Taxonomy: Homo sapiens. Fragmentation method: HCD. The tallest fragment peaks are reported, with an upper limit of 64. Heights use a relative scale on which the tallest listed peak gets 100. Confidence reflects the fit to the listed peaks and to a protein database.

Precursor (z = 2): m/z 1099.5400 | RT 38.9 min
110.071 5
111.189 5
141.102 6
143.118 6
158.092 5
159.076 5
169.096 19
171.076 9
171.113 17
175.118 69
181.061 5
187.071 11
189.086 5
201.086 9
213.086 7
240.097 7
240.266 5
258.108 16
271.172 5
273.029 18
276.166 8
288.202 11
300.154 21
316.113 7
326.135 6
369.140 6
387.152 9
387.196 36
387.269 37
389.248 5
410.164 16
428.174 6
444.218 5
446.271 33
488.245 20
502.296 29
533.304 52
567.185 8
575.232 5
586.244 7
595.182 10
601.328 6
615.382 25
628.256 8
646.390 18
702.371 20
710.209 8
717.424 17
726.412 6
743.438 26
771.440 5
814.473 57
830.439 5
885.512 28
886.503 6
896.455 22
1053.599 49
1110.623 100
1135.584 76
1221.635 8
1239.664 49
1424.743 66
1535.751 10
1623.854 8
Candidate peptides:
1. TSAGEEAQGQEGPAAAQLDVLR | 90%
PTMs: none | Formula: C90H148N28O36 | Calculated mass: 2197.0611 Da | Explained intensity: 57% | Backbone bonds with an ion: 14 of 21 | Species: Homo sapiens | Neutral mass: 2197.065 Da
Peak identities:
110.071 5 ?
111.189 5 ?
141.102 6 int PA-CO
143.118 6 ?
158.092 5 y1-NH3+
159.076 5 int SA
169.096 19 int PA
171.076 9 b2-H2O+
171.113 17 ?
175.118 69 y1+
181.061 5 ?
187.071 11 int GE
189.086 5 b2+
201.086 9 int EA
213.086 7 ?
240.097 7 int QE-H2O
240.266 5 ?
258.108 16 int QE
271.172 5 ?
273.029 18 ?
276.166 8 ?
288.202 11 y2+
300.154 21 ?
316.113 7 int GEE
326.135 6 ?
369.140 6 ?
387.152 9 int AGEE
387.196 36 ?
387.269 37 y3+
389.248 5 ?
410.164 16 ?
428.174 6 b5-H2O+
444.218 5 ?
446.271 33 ?
488.245 20 ?
502.296 29 y4+
533.304 52 ?
567.185 8 ?
575.232 5 b6+
586.244 7 ?
595.182 10 ?
601.328 6 ?
615.382 25 y5+
628.256 8 b7-H2O+
646.390 18 ?
702.371 20 ?
710.209 8 ?
717.424 17 ?
726.412 6 y6-NH3+
743.438 26 y6+
771.440 5 ?
814.473 57 y7+
830.439 5 ?
885.512 28 y8+
886.503 6 ?
896.455 22 ?
1053.599 49 y10+
1110.623 100 y11+
1135.584 76 ?
1221.635 8 ?
1239.664 49 y12+
1424.743 66 y14+
1535.751 10 ?
1623.854 8 ?